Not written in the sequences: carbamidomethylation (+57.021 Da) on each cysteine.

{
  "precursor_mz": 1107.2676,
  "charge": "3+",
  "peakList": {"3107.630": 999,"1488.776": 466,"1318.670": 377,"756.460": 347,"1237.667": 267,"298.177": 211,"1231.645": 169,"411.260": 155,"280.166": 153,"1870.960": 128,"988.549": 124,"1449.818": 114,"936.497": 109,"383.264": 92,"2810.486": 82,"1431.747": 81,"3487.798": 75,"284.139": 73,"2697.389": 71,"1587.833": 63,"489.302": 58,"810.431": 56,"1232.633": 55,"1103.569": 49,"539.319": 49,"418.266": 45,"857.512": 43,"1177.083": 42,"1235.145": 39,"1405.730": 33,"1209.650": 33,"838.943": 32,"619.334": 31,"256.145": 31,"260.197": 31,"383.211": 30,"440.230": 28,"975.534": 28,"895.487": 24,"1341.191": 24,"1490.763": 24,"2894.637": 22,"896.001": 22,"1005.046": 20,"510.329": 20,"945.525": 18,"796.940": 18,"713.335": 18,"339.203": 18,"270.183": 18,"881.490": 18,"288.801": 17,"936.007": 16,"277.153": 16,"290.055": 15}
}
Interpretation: IVPSLIQTGKFQHPWVGISGADMTPGLASALK, probability 99%
Modified residues: none
Molecular formula: C152H243N39O42S
Calculated mass: 3318.7799 Da
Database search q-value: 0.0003
Species: Nitrososphaera viennensis
Residues whose order the peaks leave open: I1-V2, P3-L5, Q7-H13, P14-W15, G20-A21, P25-L27, S29-A30, L31-K32
Assignments: {"int. PW-CO": 256.15, "y2+": 260.20, "int. VGI": 270.18, "int. PSL-H2O": 280.17, "int. PW": 284.14, "int. PSL": 298.18, "int. PGLA": 339.20, "int. PSLI": 411.26, "y4+": 418.27, "int. PWVG": 440.23, "y5+": 489.30, "b5+": 510.33, "int. PSLIQ": 539.32, "y8+": 756.46, "y9+": 857.51, "y19++": 936.01, "b17-NH3++": 936.50, "y10+": 988.55, "y11+": 1103.57, "y13+": 1231.65, "y14+": 1318.67, "y27++": 1405.73, "y15+": 1431.75, "b13+": 1449.82, "y16+": 1488.78, "y17+": 1587.83, "y19+": 1870.96, "y26+": 2697.39, "y27+": 2810.49, "y30+": 3107.63}

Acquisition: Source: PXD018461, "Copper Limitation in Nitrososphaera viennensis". The material is from Nitrososphaera viennensis EN76. Conditions of this sample: strain: EN76; material: cells; treatment: copper limitation (TETA chelator); time: 13 days; extract: TRIzol protein extract. Digestion protease: trypsin. Analysis was carried out on Q Exactive Plus. Fragments with a clear isotope pattern were recalculated as singly charged ions.